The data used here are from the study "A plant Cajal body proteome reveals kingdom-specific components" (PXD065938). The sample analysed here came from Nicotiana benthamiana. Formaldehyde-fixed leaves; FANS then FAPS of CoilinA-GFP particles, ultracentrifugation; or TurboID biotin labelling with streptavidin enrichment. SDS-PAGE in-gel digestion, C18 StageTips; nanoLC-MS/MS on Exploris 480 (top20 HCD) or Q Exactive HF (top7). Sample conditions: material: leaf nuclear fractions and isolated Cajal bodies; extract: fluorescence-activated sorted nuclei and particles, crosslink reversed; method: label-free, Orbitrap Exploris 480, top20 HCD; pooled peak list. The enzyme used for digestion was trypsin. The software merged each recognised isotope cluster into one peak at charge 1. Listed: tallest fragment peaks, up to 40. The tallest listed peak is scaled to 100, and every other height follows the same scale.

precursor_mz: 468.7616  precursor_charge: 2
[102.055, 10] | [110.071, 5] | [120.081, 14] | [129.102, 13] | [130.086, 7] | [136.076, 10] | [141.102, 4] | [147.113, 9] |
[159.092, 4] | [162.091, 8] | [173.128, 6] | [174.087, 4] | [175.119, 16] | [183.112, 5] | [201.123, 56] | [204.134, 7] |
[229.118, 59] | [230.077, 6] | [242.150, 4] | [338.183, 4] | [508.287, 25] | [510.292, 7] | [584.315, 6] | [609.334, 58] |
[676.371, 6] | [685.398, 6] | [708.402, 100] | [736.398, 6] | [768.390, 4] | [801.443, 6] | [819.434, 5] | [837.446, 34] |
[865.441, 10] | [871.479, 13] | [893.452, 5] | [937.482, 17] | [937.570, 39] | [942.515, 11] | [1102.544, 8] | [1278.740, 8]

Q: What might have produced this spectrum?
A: VEVTGIYR (confidence 0.99)

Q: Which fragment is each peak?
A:
708.402	y6
229.118	b2
609.334	y5
201.123	a2
837.446	y7
508.287	y4
175.119	y1
136.076	Y immonium
102.055	E immonium
819.434	y7-H2O
338.183	y2

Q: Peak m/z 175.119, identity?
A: The signal at m/z 175.119 corresponds to y1, namely the last residue (R), charge 1+.